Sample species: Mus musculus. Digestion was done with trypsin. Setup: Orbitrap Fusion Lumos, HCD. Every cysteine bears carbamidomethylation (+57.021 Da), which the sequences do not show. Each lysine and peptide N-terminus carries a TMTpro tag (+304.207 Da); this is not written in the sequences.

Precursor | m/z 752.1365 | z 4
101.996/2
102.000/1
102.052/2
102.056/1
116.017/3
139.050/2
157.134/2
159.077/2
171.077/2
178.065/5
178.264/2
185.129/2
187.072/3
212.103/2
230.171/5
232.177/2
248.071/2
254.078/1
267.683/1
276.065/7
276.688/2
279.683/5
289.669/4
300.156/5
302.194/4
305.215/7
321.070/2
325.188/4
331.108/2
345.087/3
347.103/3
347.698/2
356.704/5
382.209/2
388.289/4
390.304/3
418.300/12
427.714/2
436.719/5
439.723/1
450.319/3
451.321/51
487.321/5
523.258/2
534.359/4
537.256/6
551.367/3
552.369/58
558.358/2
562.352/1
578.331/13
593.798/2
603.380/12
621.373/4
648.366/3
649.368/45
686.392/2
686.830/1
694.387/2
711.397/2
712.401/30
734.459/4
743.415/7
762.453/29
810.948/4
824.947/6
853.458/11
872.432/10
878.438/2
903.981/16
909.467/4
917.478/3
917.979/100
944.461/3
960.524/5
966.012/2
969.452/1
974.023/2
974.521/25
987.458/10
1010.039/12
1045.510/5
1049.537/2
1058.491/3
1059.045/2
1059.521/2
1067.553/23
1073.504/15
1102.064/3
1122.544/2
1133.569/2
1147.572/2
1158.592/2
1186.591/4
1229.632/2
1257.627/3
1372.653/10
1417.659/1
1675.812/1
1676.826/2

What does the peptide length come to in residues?
20 residues in total.

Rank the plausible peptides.
LCAIPNLRENYGELADCCTK - very high, 99%

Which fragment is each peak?
102.056: immonium E, 157.134: AI-CO internal, 159.077: GE-CO internal, 185.129: AI internal, 187.072: GE internal, 212.103: PN internal, 248.071: DC-CO internal, 267.683: y(2)-H2O²⁺, 276.065: DC internal, 276.688: y(2)²⁺, 300.156: GEL internal, 305.215: tag ion, 321.070: CC internal, 325.188: IPN internal, 347.103: ADC internal, 347.698: y(3)-H2O²⁺, 356.704: y(3)²⁺, 390.304: a(1), 418.300: b(1), 427.714: y(4)-H2O²⁺, 436.719: y(4)²⁺, 451.321: y(1), 534.359: y(2)-H2O, 552.369: y(2), 578.331: b(2), 621.373: a(3), 649.368: b(3), 686.392: b(9)²⁺, 694.387: y(3)-H2O, 712.401: y(3), 734.459: a(4), 743.415: b(10)²⁺, 762.453: b(4), 824.947: b(11)²⁺, 853.458: b(12)²⁺, 872.432: y(4), 909.467: b(13)-NH3²⁺, 917.979: b(13)²⁺, 966.012: b(14)-NH3²⁺, 969.452: y(5)-H2O, 974.521: b(14)²⁺, 987.458: y(5), 1010.039: b(15)²⁺, 1058.491: y(6), 1059.045: b(16)-NH3²⁺, 1067.553: b(16)²⁺, 1122.544: y(16)²⁺, 1147.572: b(17)²⁺

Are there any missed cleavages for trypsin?
1: after R8.

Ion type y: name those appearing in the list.
y1, y2, y3, y4, y5, y6 and y16.

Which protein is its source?
Albumin (Alb, P07724), residues 98 to 117.